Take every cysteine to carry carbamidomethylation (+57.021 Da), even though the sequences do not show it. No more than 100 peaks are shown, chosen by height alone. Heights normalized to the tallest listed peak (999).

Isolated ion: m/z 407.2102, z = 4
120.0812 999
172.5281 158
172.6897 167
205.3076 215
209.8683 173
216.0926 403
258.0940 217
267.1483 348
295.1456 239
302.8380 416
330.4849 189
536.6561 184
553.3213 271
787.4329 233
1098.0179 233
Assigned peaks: immonium F (120.0812); a2 (267.1483); y4 (553.3213); b2 (295.1456); y6 (787.4329)
Assignment: FFLGTDSAPHLQHR
Match confidence: 0.60
Close rivals: anything else 0.40

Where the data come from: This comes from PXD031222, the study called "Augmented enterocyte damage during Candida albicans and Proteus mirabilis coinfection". The study covers Candida albicans and Proteus mirabilis HI4320. Conditions of this sample: strain: HI4320; medium: KBM cell culture medium; treatment: none (unconditioned medium); time: 5 h. Digestion was done with trypsin. Note that the instrument was Q Exactive HF.